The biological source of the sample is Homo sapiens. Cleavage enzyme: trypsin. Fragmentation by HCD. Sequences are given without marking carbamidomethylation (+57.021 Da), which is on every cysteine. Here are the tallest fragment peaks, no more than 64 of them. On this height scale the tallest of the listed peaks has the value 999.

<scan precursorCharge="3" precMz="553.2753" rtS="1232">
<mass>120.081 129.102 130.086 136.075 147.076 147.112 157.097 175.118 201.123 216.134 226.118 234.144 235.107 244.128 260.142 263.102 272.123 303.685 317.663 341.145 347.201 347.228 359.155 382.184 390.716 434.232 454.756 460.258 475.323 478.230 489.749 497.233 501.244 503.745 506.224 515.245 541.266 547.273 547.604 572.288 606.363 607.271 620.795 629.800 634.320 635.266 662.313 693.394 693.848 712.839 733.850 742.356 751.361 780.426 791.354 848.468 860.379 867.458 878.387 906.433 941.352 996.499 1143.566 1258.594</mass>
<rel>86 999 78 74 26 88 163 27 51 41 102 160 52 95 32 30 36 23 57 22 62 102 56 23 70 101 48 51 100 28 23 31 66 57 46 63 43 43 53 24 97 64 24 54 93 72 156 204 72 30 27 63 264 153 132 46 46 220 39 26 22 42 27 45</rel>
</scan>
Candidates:
- GVDKDFESSSMKISK | high
Modified residues: none
Matched intensity: 86%
Protein: E3 ubiquitin-protein ligase RBBP6 (RBBP6, Q7Z6E9)
Position in protein: 1155-1169
Protein's organism: Homo sapiens
Peak labels: {"120.08": "imm. F", "129.10": "a2", "130.09": "y1-NH3", "147.11": "y1", "157.10": "b2", "201.12": "internal IS", "216.13": "y2-H2O", "234.14": "y2", "235.11": "internal DF-CO", "244.13": "a3", "260.14": "internal MK", "263.10": "internal DF", "272.12": "b3", "303.69": "y5++", "347.20": "y6++", "347.23": "y3", "359.16": "internal DKD", "390.72": "y7++", "434.23": "y8++", "460.26": "internal SMKI", "475.32": "y4", "489.75": "y9-H2O++", "497.23": "b5-H2O", "501.24": "y13+++", "506.22": "internal DKDF", "515.25": "b5", "547.27": "prec-H2O+++", "547.60": "prec-NH3+++", "572.29": "y10++", "606.36": "y5", "620.80": "y11-H2O++", "629.80": "y11++", "634.32": "a6", "662.31": "b6", "693.39": "y6", "693.85": "y12++", "712.84": "b13++", "742.36": "y13-H2O++", "751.36": "y13++", "780.43": "y7", "791.35": "b7", "860.38": "b8-H2O", "867.46": "y8", "878.39": "b8", "996.50": "y9", "1143.57": "y10", "1258.59": "y11"}